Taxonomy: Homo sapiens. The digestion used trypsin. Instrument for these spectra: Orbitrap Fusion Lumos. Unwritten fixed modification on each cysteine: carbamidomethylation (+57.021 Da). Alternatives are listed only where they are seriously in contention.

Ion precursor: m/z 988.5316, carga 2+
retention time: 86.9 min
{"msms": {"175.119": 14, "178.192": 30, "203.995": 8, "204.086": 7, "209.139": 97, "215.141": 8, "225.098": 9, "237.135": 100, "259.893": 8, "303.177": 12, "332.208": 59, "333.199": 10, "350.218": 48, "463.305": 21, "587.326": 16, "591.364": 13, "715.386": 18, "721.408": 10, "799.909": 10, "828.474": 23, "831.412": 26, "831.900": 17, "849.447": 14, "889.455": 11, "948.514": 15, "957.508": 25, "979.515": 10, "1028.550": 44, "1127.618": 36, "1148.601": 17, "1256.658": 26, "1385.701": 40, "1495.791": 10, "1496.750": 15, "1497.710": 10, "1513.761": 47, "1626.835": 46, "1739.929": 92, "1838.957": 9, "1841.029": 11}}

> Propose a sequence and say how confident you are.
{"HVLLQEEVAELQGQVQR": "99%"}

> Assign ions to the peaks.
175.12 (y1) | 209.14 (a2) | 237.14 (b2) | 303.18 (y2) | 332.21 (b3-H2O) | 350.22 (b3) | 463.31 (b4) | 587.33 (y5) | 591.36 (b5) | 715.39 (y6) | 828.47 (y7) | 849.45 (b7) | 948.51 (b8) | 957.51 (y8) | 1028.55 (y9) | 1127.62 (y10) | 1148.60 (b10) | 1256.66 (y11) | 1385.70 (y12) | 1513.76 (y13) | 1626.84 (y14) | 1739.93 (y15)

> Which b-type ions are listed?
b2, b3, b4, b5, b7, b8 and b10.

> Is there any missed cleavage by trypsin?
There are none.

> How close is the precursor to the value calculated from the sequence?
Calculated m/z: 988.5316; error: 0.0 ppm.